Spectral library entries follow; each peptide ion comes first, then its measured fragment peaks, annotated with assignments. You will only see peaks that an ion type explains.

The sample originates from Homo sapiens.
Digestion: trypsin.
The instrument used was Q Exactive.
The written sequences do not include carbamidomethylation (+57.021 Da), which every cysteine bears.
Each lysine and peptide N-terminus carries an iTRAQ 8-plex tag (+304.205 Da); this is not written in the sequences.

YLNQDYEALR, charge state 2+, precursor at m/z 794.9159
136.076 56 immonium Y
158.092 19 y1-NH3
175.119 100 y1
271.176 13 y2-NH3
359.240 43 y3
440.279 39 a1
468.273 87 b1
581.359 19 b2
651.345 92 y5
695.399 14 b3
766.372 11 y6
894.431 13 y7
938.481 23 b5
1008.465 28 y8
1121.559 41 y9
Confidence: 99%

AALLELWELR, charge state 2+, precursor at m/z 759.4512
102.055 12 immonium E
158.092 18 y1-NH3
159.092 47 immonium W
175.119 75 y1
271.176 12 y2-NH3
288.203 72 y2
376.246 100 b1
447.284 49 b2
560.370 33 b3
673.455 17 b4
716.408 39 y5
750.442 65 parent-H2O^2
802.494 37 b5
845.448 15 y6
915.577 23 b6
958.530 20 y7
1071.615 23 y8
1142.662 48 y9
Confidence: 99%

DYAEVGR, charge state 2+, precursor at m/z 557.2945
102.055 12 immonium E
112.087 16 immonium R-NH3
136.076 11 immonium Y
157.108 5 y1-H2O
158.092 44 y1-NH3
175.119 72 y1
215.114 29 y2-NH3
232.140 13 y2
314.182 18 y3-NH3
331.209 56 y3
364.150 13 internal-YAE
420.236 74 b1
460.250 6 y4
531.289 16 y5
555.305 12 a2
583.298 26 b2
654.335 33 b3
694.352 100 y6
755.386 5 a4
783.380 36 b4
Confidence: 99%